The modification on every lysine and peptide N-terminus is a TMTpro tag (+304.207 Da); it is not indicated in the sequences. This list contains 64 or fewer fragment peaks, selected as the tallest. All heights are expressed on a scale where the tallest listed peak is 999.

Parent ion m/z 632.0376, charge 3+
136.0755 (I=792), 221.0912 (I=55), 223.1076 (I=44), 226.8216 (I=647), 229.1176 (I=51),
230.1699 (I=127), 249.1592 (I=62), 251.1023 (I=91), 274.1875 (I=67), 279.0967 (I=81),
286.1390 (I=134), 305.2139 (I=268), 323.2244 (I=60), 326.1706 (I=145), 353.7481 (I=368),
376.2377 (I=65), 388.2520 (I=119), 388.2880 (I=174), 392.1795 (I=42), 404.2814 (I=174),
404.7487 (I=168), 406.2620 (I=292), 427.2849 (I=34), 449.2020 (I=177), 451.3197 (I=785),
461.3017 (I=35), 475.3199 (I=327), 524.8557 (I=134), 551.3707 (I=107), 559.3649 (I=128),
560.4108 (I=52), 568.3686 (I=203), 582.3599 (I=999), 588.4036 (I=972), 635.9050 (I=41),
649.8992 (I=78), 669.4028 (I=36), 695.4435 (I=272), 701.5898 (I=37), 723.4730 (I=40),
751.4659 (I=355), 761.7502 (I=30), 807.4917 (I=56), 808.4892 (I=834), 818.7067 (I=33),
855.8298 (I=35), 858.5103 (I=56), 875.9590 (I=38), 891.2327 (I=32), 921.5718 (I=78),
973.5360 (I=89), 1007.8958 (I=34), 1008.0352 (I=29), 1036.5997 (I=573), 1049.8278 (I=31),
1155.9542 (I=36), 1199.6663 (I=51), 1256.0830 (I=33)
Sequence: VALYGIDYLMK
Assignment confidence: secure, 99%
Chemical formula: C77[13C]14H146N14[15N]4O22S
Theoretical neutral mass: 1893.0931 Da
Explained intensity: 67%
Bond coverage: 10 of 10
Observed mass: 1893.091 Da
Order not shown by the fragments: none
Peaks accounted for: 582.3599: y2, 588.4036: b3, 808.4892: b5, 136.0755: imm(Y), 451.3197: y1, 1036.5997: b7, 751.4659: b4, 475.3199: b2, 695.4435: y3, 305.2139: tag ion, 449.2020: YGID internal, 404.2814: b1, 286.1390: GID internal, 251.1023: DY-CO internal, 973.5360: y5, 279.0967: DY internal, 921.5718: b6, 858.5103: y4, 221.0912: YG internal, 560.4108: a3, 1199.6663: b8, 229.1176: ID internal, 392.1795: IDY internal, 723.4730: a4

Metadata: For digestion, trypsin was used. Tandem mass spectra were obtained on Orbitrap Fusion Lumos.